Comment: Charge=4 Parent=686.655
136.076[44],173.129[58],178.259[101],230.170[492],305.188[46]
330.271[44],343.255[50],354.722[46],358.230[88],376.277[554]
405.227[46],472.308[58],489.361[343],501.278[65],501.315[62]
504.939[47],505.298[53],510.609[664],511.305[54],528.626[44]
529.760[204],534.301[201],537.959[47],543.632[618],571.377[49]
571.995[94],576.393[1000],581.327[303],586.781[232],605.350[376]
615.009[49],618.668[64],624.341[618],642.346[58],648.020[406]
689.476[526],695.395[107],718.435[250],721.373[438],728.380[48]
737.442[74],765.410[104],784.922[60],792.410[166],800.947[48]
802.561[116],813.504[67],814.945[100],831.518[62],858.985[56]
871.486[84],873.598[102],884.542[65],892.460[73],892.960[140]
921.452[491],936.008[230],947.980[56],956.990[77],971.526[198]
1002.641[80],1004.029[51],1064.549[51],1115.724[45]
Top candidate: [TMT6plex]-QFTDAEHNK[TMT6plex]VLEALLSLK[TMT6plex]
Match confidence: 99%
Observed mass: 2742.591 Da
Order not fixed by the main ion series: T3-D4
Labelled peaks: 376.277 is y1, 489.361 is y2, 576.393 is y3, 689.476 is y4, 802.561 is y5, 873.598 is y6, 1002.641 is y7, 1115.724 is y8, 358.230 is b1, 505.298 is b2, 721.373 is b4, 792.410 is b5, 921.452 is b6, 529.760 is b7²⁺, 586.781 is b8²⁺, 765.410 is b9²⁺, 510.609 is b9³⁺, 814.945 is b10²⁺, 543.632 is b10³⁺, 871.486 is b11²⁺, 581.327 is b11³⁺, 936.008 is b12²⁺, 624.341 is b12³⁺, 971.526 is b13²⁺, 648.020 is b13³⁺, 472.308 is int. NK[TMT6plex], 571.377 is int. NK[TMT6plex]V, 230.170 is intact tag

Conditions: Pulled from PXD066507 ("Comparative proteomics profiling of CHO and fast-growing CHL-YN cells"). Biological source: Cricetulus griseus. Sample details: tmt channels: CHO-K1-IgG cells, CHL-YN-IgG cells, lung tissue (triplicates); fraction: 12. Proteins were proteolysed with trypsin. The instrument was Orbitrap Fusion Lumos, and the fragmentation method was HCD.